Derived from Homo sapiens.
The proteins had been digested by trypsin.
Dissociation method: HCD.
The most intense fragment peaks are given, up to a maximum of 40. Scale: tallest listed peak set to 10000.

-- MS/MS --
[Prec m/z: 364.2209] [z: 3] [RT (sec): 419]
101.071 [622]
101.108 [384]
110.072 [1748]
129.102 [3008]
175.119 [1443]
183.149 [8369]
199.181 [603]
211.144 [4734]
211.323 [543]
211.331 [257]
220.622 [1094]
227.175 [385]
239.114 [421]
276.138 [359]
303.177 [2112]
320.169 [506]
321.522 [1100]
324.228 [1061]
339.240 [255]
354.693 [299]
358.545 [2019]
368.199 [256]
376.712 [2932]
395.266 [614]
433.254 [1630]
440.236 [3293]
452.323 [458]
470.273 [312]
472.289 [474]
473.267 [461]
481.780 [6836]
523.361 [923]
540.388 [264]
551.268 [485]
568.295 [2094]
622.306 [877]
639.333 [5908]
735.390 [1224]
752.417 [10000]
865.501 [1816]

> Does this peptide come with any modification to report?
No.

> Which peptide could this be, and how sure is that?
KPILAQHQR (almost certain)

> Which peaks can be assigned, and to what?
y6 752.417
int. PI-28 183.149
y8^2 481.780
y5 639.333
int. PI 211.144
y3 440.236
y6^2 376.712
y2 303.177
y4 568.295
precursor-17^3 358.545
y7 865.501
immonium H 110.072
y7^2 433.254
y1 175.119
y6-17 735.390
y8^3 321.522
y3^2 220.622
int. PIL 324.228
b5 523.361
y5-17 622.306
immonium Q 101.071
int. PILA 395.266
int. IL-28 199.181
y5^2 320.169
y4-17 551.268
y8-17^2 473.267
b4 452.323
int. IL 227.175
a1 101.108
y4-17^2 276.138
y6-17^2 368.199
b3 339.240